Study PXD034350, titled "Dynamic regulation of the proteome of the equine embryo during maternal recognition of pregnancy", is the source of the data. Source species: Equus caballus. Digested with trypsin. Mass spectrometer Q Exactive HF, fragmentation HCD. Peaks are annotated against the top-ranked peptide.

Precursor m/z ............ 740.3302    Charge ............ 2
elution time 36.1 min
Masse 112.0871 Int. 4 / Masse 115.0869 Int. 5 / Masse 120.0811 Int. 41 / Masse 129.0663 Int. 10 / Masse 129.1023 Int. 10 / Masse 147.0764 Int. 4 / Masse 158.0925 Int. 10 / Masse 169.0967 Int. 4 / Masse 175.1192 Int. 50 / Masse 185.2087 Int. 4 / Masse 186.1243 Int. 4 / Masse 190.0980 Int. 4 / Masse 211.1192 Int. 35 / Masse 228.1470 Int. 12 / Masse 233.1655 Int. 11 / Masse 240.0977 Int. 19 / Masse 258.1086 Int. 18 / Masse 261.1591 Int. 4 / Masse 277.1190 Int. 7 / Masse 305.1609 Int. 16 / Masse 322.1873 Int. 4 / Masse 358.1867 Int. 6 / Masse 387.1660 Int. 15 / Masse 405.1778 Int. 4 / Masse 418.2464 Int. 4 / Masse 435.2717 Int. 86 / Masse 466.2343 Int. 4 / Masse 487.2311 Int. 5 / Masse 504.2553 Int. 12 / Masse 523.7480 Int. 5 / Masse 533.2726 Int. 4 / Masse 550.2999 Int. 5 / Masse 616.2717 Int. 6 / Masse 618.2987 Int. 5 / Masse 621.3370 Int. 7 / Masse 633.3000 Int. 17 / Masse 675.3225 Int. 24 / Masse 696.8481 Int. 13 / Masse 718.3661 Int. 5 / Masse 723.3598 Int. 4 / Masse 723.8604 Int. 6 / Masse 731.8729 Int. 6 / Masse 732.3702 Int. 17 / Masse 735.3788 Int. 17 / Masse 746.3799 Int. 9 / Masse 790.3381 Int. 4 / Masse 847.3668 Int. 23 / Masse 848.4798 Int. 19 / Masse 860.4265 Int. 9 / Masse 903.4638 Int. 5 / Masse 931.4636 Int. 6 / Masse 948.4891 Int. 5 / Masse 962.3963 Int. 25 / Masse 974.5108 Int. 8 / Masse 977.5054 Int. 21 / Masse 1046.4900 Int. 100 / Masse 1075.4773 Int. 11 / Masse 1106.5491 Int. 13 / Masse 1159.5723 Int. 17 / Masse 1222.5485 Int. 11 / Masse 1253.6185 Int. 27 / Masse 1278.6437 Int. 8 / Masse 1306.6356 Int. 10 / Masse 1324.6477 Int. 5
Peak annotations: 175.1192 = y1 +R, 618.2987 = y4 +WAE(cam), 675.3225 = y5 +G, 790.3381 = y6 +D, 847.3668 = y7 +G, 962.3963 = y8 +D, 1075.4773 = y9 +L, 1222.5485 = y10 +F, 258.1086 = b2 +EQ, 405.1778 = b3 +F, 158.0925 = y1-17, 240.0977 = b2-18, 387.1660 = b3-18, 112.0871 = Imm-R-17, 120.0811 = Imm-F
Call: EQFLDGDGWAE(cam)R - leaning, 70%
Observed mass: 1478.646 Da